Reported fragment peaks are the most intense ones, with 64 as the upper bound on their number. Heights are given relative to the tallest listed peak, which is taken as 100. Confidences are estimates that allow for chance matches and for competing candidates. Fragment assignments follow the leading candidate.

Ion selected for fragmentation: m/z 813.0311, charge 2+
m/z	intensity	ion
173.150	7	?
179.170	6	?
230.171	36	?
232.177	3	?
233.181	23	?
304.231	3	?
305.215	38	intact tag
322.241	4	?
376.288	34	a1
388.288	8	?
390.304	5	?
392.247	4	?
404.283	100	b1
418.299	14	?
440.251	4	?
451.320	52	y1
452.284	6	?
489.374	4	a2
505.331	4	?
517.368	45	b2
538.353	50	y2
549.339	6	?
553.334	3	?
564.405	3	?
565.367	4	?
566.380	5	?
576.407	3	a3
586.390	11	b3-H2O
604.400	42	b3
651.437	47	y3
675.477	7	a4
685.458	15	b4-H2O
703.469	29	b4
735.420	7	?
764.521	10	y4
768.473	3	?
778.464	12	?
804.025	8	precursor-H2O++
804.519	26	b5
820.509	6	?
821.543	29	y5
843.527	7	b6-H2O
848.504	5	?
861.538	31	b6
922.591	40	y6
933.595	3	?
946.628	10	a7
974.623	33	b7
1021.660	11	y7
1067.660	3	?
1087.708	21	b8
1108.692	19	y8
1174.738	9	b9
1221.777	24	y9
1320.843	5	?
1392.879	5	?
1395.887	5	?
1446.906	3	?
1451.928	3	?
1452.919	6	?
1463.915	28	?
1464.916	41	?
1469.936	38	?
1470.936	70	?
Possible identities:
- (+304.21)-VLSVTGILSK(+304.21) | very high, 99%
Formula: C62[13C]14H135N13[15N]4O20; Theoretical neutral mass: 1624.0420 Da; Mass error: +3.4 ppm; Organism: Homo sapiens; Precursor neutral mass: 1624.048 Da

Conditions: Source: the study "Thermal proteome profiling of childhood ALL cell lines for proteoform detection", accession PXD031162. Taxon: Homo sapiens. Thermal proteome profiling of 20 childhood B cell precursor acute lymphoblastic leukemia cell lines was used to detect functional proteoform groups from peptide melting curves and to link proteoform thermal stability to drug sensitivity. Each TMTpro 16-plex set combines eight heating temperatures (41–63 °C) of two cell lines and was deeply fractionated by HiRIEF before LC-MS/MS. The sample: material: cells; health: childhood B cell precursor acute lymphoblastic leukemia; extract: soluble protein after heat treatment; fraction: 56. The proteins underwent trypsin digestion. Which instrument and fragmentation? Q Exactive HF and HCD.